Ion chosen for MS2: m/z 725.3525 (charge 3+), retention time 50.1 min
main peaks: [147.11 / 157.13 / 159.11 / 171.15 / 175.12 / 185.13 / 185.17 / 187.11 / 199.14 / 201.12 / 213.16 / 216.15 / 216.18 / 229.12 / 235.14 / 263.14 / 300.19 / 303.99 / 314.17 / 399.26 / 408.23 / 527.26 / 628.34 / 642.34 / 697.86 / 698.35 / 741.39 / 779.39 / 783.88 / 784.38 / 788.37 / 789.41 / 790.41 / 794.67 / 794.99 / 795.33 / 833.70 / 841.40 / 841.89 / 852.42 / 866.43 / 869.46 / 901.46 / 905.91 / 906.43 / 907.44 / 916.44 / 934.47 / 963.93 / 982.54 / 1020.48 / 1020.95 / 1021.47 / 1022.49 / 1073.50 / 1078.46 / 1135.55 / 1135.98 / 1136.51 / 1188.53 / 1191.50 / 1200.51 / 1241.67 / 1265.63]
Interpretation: LSNENM[+15.9949]EVTSALQSEQHIK - high
Formula: C89H148N26O35S
Calculated mass: 2173.0321 Da
Precursor error: +1.6 ppm
Explained intensity: 11%
Backbone bonds with an ion: 6 of 18
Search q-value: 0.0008
From protein: Golgin A2 (GOLGA2, A0A3Q1LTM9)
Protein positions: 592-610
Organism: Bos taurus
Precursor neutral mass: 2173.036 Da
Residues the ladder does not order: L1-S2, N3-V8, T9-A11, S14-I18
Matched peaks: y1 147.11, b2 201.12, y6 741.39, y7-NH3 852.42, y7 869.46, y8 982.54, y18-NH3 2+ 1022.49, y11 1241.67

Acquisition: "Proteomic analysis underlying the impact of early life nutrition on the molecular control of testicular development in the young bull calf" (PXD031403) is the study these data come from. Organism: Bos taurus. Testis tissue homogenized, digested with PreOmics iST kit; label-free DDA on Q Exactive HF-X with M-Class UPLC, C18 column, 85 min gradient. Recorded for this sample: material: testes parenchyma. The peptides come from proteins digested with trypsin. Dissociation method: HCD.